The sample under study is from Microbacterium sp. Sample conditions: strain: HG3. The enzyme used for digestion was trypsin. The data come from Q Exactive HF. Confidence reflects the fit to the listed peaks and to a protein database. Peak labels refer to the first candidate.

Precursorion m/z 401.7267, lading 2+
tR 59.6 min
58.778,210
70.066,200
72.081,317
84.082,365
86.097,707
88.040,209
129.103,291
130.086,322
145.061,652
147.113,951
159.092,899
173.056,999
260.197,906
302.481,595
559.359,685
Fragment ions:
mz,ion
84.082,immonium K-NH3
86.097,immonium L/I
88.040,a1
129.103,y1-H2O
130.086,y1-NH3
145.061,a2
147.113,y1
159.092,immonium W
173.056,b2
260.197,y2
559.359,y4
Peptide call: DGAWILK
Match confidence: 0.99
Modifications: none
Calculated mass: 801.4385 Da
Precursor error: +0.4 ppm
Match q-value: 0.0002
Protein match: 1,4-alpha-glucan branching protein GlgB (glgB, A0ACD4B1G8)
Measured neutral mass: 801.439 Da